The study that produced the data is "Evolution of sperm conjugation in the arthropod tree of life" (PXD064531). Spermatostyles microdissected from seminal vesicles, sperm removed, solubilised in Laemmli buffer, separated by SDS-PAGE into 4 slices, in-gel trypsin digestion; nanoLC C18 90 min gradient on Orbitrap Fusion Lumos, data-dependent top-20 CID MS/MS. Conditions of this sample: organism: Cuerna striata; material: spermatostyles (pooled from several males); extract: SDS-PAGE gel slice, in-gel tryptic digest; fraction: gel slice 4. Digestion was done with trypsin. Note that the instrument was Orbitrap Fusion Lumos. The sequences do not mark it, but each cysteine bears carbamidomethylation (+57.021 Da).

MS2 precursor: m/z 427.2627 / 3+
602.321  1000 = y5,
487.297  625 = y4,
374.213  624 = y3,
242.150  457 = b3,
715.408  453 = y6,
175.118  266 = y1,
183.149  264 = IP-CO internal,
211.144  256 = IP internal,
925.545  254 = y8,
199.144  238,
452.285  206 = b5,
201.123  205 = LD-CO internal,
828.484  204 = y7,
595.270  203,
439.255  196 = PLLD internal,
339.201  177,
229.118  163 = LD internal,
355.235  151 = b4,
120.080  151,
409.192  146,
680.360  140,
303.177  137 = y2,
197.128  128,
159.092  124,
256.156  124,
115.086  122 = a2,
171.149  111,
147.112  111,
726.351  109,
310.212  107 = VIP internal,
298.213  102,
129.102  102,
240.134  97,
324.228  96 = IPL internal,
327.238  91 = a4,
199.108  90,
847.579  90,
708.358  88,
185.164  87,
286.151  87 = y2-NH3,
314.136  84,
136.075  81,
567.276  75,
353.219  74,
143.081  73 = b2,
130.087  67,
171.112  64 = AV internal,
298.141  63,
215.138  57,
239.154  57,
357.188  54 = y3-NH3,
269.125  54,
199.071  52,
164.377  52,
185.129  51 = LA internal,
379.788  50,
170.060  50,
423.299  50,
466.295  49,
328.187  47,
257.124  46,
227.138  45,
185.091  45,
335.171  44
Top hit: AAVIPLLDLAQR
Estimated probability: 0.99
Elemental formula: C58H102N16O16
Precursor mass error: +0.2 ppm
Share of listed intensity explained: 64%
Protein: NADH dehydrogenase [ubiquinone] flavoprotein 2, mitochondrial (g.16260, A0A1B6FPB4)
Location: 69-80
Order taken from the database: none